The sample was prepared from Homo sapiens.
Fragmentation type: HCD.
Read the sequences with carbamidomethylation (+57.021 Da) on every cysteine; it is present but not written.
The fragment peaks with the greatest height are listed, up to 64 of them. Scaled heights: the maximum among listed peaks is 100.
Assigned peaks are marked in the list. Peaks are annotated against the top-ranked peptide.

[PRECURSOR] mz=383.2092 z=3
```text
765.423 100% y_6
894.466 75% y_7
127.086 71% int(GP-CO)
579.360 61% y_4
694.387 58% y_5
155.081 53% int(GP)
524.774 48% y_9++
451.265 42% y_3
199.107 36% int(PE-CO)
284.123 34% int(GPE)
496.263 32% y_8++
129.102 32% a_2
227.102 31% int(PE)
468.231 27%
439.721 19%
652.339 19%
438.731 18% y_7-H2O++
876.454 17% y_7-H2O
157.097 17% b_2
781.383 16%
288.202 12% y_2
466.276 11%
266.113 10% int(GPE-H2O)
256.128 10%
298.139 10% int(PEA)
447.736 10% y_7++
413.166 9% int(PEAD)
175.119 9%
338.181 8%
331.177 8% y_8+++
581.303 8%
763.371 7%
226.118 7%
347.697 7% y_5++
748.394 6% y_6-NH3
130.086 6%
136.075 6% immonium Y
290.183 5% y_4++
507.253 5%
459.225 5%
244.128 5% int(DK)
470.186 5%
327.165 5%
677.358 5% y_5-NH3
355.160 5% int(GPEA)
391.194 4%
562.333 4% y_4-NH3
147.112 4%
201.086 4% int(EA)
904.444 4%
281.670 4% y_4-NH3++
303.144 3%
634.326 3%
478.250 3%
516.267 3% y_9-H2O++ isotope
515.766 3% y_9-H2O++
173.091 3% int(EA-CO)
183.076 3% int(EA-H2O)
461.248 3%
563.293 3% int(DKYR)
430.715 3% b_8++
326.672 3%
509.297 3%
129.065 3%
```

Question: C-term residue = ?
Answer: Leucine or isoleucine, symbol L/I.

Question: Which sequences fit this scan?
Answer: VGPEADKYRL - almost certain